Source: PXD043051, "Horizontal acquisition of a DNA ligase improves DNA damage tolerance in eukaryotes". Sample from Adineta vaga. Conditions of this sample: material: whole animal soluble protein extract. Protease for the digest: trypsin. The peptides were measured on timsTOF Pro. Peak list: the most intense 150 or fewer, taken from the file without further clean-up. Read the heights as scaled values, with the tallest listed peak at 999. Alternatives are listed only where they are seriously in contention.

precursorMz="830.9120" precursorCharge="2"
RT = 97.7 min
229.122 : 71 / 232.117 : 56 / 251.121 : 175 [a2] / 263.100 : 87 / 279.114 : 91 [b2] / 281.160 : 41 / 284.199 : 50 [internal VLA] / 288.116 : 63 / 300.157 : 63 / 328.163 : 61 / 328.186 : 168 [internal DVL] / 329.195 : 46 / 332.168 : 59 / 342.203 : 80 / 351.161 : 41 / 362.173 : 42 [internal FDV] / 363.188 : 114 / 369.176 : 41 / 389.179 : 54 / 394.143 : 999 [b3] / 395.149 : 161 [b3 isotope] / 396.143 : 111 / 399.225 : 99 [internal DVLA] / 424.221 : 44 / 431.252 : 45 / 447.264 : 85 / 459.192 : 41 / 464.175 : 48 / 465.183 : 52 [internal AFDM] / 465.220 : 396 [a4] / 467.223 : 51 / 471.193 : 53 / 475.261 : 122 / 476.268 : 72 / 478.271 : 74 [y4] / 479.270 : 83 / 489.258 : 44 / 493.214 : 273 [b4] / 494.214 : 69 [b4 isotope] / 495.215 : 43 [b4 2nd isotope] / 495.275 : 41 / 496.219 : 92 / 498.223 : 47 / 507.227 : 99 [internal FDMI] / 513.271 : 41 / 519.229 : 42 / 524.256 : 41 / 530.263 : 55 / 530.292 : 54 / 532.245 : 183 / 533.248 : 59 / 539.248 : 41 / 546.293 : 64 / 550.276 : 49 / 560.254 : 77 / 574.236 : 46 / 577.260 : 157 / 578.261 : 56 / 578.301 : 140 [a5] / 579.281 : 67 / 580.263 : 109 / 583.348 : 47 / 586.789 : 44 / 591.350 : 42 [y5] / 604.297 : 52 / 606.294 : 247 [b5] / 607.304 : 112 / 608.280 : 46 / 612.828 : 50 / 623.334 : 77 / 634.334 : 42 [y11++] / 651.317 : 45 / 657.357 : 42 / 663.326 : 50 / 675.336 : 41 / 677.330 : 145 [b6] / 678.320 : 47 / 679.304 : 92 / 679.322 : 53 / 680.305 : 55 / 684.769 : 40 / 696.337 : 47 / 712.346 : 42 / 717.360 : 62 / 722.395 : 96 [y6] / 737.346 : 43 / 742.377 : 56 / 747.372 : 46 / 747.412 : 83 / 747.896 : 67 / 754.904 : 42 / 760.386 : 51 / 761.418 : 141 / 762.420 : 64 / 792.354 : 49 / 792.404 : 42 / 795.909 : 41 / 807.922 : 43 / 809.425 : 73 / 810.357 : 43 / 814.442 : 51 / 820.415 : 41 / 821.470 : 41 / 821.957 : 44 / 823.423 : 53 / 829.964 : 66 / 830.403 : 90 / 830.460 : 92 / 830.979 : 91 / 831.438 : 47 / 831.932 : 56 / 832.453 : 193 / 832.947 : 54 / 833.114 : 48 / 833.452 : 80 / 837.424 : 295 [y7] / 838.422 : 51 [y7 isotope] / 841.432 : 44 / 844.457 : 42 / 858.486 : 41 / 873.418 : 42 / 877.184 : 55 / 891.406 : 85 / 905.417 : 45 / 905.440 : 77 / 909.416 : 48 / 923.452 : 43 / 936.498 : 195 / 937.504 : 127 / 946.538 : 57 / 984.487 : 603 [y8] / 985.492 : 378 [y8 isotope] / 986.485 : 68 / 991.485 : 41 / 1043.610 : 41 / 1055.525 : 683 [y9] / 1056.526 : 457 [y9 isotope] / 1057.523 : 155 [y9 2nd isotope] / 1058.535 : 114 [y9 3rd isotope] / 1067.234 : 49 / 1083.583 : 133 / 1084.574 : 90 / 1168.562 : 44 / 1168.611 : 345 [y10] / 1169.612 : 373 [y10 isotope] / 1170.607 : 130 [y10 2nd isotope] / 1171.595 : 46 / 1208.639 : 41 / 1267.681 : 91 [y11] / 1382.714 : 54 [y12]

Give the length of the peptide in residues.
Residues: 14.

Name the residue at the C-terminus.
Lysine (K).

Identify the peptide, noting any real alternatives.
* MFDVLAFDMITMVK	very strong

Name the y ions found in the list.
y4, y5, y6, y7, y8, y9, y10, y11 and y12.

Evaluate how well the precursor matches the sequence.
Calculated m/z 830.9110 implies an error of +1.2 ppm.

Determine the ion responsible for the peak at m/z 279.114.
Assignment for m/z 279.114: b2, i.e. the first 2 residues (MF), charge 1+.